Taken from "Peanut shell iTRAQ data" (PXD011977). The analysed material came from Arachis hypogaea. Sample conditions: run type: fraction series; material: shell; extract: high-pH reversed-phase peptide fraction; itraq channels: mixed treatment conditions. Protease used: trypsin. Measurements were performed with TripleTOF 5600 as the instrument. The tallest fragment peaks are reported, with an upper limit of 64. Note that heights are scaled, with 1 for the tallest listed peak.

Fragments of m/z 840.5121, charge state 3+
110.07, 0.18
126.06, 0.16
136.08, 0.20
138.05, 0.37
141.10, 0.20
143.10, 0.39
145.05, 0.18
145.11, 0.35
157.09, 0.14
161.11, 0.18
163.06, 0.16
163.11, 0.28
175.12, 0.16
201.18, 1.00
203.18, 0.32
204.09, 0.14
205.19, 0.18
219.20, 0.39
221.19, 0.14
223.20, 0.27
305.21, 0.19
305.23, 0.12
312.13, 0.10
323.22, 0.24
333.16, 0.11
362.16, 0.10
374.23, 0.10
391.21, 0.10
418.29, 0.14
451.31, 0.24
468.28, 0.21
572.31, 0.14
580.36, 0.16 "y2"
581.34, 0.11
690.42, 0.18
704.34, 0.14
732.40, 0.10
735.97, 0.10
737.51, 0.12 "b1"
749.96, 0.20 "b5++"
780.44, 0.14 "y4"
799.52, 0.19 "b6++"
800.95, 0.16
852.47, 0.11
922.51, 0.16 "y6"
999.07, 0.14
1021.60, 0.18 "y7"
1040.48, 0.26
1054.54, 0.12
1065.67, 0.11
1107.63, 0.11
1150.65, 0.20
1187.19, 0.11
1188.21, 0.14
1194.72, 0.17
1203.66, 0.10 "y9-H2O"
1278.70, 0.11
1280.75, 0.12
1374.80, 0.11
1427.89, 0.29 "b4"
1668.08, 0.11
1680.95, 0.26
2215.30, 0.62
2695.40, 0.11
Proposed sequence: (+304.21)-K(+304.21)K(+304.21)EEAVAAAEEK(+304.21) (confidence 90%)
PTMs: an iTRAQ 8-plex tag on the N-terminus, an iTRAQ 8-plex tag on K1, an iTRAQ 8-plex tag on K2 and an iTRAQ 8-plex tag on K12
Molecular formula: C83[13C]28H191N27[15N]4O33
Theoretical neutral mass: 2518.5041 Da
Mass error: +4.1 ppm
Intensity explained: 12%
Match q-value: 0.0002